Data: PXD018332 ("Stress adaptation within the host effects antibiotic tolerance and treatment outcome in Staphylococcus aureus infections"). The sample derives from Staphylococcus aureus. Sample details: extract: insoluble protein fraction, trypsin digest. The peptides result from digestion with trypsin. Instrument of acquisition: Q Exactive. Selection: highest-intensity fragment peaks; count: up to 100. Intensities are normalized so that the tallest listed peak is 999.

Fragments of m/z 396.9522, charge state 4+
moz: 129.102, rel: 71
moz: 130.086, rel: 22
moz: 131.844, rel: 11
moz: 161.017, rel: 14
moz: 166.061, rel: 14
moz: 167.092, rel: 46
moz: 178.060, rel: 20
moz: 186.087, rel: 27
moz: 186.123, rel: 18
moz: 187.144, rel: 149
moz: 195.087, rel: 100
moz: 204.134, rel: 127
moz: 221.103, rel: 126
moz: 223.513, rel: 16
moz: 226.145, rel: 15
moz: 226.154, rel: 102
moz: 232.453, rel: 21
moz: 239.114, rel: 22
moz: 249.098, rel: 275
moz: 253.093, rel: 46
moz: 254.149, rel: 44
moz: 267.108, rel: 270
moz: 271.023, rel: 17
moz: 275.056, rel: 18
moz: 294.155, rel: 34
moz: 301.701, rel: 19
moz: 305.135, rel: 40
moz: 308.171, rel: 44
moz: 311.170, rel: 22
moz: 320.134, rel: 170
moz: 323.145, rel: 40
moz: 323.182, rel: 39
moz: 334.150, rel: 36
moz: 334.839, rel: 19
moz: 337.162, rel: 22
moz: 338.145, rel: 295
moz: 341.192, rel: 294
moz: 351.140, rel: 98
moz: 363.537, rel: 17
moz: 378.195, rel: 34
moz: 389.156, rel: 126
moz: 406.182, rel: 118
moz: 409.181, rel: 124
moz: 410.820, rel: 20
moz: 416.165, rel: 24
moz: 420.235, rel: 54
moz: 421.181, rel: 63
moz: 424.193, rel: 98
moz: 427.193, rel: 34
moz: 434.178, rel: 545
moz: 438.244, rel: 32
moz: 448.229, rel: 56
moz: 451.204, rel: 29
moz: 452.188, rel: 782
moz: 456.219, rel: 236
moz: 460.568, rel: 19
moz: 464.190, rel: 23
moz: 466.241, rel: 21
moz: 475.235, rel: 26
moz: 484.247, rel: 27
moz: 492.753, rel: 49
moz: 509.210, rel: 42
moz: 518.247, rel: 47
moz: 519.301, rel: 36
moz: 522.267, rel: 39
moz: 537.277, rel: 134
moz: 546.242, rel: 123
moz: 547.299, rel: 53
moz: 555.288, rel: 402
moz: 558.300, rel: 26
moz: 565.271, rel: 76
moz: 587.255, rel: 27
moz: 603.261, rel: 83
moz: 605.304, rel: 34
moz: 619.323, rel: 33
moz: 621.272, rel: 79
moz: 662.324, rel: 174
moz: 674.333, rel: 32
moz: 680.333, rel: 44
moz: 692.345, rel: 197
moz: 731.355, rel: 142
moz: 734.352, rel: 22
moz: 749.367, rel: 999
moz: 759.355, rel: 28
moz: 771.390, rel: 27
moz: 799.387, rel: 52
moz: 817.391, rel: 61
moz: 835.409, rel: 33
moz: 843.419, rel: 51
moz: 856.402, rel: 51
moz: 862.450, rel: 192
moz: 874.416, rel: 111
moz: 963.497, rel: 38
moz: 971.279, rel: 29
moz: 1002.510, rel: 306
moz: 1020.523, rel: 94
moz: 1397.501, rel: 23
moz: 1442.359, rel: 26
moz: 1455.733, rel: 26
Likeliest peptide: EHANIGTIGHVDHGK - 99%
Formula: C67H105N23O22
Calculated mass: 1583.7805 Da
Error: -0.5 ppm
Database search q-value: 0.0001
Protein: Elongation factor Tu (tuf, P64028)
Organism: Staphylococcus aureus
Neutral mass: 1583.780 Da
Fragment assignments:
m/z 204.134: y2
m/z 341.192: y3
m/z 456.219: y4
m/z 555.288: y5
m/z 692.345: y6
m/z 749.367: y7
m/z 862.450: y8
m/z 963.497: y9
m/z 1020.523: y10
m/z 1455.733: y14
m/z 267.108: b2
m/z 338.145: b3
m/z 452.188: b4
m/z 565.271: b5
m/z 129.102: y1-H2O
m/z 130.086: y1-NH3
m/z 186.123: y2-H2O
m/z 323.182: y3-H2O
m/z 537.277: y5-H2O
m/z 674.333: y6-H2O
m/z 731.355: y7-H2O
m/z 1002.510: y10-H2O
m/z 558.300: y11-H2O++
m/z 249.098: b2-H2O
m/z 320.134: b3-H2O
m/z 434.178: b4-H2O
m/z 239.114: a2
m/z 424.193: a4
m/z 167.092: int. GH-CO
m/z 186.087: int. AN
m/z 195.087: int. GH
m/z 253.093: int. DH
m/z 294.155: int. GHV
m/z 308.171: int. IGH
m/z 323.145: int. HAN
m/z 409.181: int. GHVD